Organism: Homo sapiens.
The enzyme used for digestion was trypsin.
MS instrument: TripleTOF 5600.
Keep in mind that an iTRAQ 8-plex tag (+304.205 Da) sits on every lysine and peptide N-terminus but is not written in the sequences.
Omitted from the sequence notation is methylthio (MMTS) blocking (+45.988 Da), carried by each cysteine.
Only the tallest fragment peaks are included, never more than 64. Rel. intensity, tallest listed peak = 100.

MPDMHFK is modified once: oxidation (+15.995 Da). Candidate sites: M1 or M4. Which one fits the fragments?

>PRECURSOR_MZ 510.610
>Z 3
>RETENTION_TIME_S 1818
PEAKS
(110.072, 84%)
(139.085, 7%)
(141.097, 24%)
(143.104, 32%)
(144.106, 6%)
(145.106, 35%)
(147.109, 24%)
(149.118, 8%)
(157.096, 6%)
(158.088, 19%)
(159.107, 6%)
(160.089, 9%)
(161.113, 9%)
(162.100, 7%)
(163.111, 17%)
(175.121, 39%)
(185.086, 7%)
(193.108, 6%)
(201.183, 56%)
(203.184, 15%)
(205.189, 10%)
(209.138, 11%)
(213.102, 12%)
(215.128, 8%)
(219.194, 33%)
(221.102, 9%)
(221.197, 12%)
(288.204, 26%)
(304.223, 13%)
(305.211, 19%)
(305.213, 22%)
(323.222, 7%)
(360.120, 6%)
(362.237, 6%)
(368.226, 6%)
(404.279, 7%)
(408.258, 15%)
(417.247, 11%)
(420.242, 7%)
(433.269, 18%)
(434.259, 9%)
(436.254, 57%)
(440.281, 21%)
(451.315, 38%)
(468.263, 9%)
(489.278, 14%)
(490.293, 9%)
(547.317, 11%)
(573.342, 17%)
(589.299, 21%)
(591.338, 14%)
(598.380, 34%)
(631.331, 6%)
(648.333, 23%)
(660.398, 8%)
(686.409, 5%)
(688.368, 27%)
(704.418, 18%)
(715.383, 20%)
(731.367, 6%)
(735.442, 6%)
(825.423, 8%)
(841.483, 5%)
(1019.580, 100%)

It is on M4, making the peptide MPDM[Oxidation]HFK. The signal assigned to b1 at 436.254 and b3 at 648.333 is compatible with M4 and not with M1.

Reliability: 0.95
Fragment ions: {"110.072": "Imm-H", "305.211": "intact tag", "360.120": "int(PDM[Oxidation])", "368.226": "y3++", "408.258": "a1", "436.254": "b1", "451.315": "y1", "598.380": "y2", "648.333": "b3", "731.367": "b4-CH4SO", "735.442": "y3"}